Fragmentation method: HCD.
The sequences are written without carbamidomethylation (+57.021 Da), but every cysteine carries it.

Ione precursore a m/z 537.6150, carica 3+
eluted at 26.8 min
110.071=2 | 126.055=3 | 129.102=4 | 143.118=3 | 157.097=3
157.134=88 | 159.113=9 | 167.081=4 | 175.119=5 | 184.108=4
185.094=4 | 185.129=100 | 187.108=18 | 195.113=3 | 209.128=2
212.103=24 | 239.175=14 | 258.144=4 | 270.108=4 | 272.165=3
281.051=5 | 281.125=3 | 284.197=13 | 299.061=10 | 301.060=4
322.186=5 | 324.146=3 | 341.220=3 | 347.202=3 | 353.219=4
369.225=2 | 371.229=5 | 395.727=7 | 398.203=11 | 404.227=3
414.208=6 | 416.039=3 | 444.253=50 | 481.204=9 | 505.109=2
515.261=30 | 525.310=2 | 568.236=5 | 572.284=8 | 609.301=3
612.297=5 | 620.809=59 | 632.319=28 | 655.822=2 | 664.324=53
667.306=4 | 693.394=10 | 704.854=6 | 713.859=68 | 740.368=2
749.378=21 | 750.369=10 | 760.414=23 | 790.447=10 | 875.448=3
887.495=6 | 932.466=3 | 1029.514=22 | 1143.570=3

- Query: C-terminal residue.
  Arginine, symbol R.

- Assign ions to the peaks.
  - 185.129: b(2)
- 157.134: a(2)
- 713.859: y(13) 2+
- 620.809: y(11) 2+
- 664.324: y(12) 2+
- 515.261: y(9) 2+
- 632.319: y(5)
- 212.103: internal PN
- 760.414: y(6)
- 1029.514: y(9)
- 749.378: y(14) 2+
- 187.108: internal VS
- 284.197: b(3)
- 398.203: internal VSPN
- 481.204: internal PNPGD
- 159.113: internal VS-CO
- 572.284: y(10) 2+
- 704.854: y(13)-H2O 2+
- 612.297: y(11)-NH3 2+
- 371.229: b(4)
- 175.119: y(1)
- 270.108: internal PGD
- 353.219: b(4)-H2O
- 258.144: internal AVS
- 184.108: internal PN-CO
- 875.448: y(7)
- 932.466: y(8)
- 404.227: y(3)
- 609.301: internal PNPGDK
- 740.368: y(14)-H2O 2+

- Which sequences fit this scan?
  LAVSPNPGDKPMTQR
Confidence: 99%
Runners-up: -